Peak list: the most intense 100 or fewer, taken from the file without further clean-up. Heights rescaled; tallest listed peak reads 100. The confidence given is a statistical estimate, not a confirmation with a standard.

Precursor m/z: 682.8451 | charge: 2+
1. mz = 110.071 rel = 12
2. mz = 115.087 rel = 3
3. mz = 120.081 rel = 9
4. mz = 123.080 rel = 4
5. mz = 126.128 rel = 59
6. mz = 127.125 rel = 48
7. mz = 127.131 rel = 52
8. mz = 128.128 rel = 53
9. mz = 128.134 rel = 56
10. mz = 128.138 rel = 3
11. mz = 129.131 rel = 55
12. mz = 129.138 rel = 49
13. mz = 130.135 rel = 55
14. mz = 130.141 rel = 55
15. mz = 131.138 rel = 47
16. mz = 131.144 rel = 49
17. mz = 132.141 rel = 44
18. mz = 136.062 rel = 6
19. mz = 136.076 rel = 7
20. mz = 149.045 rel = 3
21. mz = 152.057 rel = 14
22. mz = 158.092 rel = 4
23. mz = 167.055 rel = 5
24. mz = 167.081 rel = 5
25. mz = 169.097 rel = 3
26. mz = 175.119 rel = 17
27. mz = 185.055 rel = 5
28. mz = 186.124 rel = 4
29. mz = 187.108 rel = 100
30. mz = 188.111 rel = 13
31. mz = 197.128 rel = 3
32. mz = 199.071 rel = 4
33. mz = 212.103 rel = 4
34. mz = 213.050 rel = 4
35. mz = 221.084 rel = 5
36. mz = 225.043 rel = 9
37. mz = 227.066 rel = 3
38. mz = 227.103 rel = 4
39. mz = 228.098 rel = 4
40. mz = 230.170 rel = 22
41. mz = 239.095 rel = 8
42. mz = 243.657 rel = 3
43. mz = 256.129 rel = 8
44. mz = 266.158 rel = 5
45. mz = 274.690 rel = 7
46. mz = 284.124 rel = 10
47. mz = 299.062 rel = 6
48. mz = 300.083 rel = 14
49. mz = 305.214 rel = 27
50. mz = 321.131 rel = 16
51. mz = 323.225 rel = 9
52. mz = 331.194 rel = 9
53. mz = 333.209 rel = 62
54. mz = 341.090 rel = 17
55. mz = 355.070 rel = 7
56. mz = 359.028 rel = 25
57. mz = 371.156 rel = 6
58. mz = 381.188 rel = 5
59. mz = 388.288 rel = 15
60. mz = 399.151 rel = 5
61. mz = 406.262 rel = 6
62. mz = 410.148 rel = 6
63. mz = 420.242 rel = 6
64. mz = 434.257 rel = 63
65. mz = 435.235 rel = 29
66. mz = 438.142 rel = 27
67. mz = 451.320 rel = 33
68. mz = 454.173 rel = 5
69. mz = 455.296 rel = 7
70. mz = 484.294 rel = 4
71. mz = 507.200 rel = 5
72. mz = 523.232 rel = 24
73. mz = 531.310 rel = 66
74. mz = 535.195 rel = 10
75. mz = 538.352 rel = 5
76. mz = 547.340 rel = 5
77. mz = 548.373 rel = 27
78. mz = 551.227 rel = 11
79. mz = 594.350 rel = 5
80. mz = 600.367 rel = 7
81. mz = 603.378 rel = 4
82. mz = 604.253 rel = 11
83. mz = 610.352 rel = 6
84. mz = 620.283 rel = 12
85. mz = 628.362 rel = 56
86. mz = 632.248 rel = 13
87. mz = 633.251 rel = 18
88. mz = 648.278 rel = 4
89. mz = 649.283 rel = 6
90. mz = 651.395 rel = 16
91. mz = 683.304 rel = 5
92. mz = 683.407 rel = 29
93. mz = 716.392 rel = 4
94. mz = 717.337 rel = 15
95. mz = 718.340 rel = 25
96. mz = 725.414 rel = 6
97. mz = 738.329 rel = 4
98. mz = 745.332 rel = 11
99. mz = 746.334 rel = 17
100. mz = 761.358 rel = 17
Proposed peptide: [TMTpro]-EPPPPY[Phospho]LPA
Probability: 0.95
Lower-ranked matches: none
Monoisotopic mass: 1363.6750 Da
Explained intensity: 59%
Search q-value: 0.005
Organism: Mus musculus
Fragment ions: [(126.128, "tag reporter"), (127.125, "tag reporter"), (127.131, "tag reporter"), (128.128, "tag reporter"), (128.134, "tag reporter"), (128.138, "tag reporter"), (129.131, "tag reporter"), (129.138, "tag reporter"), (130.135, "tag reporter"), (130.141, "tag reporter"), (131.138, "tag reporter"), (131.144, "tag reporter"), (132.141, "tag reporter"), (136.076, "immonium Y"), (169.097, "y2-H2O+"), (187.108, "y2+"), (188.111, "y2+ isotope"), (305.214, "tag ion"), (406.262, "a1+"), (434.257, "b1+"), (438.142, "internal-PPY[Phospho]"), (454.173, "internal-PY[Phospho]L"), (531.310, "b2+"), (535.195, "internal-PPPY[Phospho]"), (551.227, "internal-PPY[Phospho]L"), (600.367, "a3+"), (610.352, "b3-H2O+"), (628.362, "b3+"), (632.248, "internal-PPPPY[Phospho]"), (648.278, "internal-PPPY[Phospho]L"), (725.414, "b4+"), (745.332, "internal-PPPPY[Phospho]L")]

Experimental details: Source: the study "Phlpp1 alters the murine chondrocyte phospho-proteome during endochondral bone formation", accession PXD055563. The biological source of the sample is Mus musculus. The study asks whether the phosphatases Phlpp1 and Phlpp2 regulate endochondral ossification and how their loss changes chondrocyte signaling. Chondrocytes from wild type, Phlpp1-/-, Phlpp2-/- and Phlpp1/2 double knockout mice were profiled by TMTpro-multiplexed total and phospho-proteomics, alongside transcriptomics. Sample details: material: chondrocytes; extract: phosphopeptide enriched (Fe-NTA); fraction: 09. Digestion enzyme: trypsin. Note that the instrument was Orbitrap Fusion Lumos.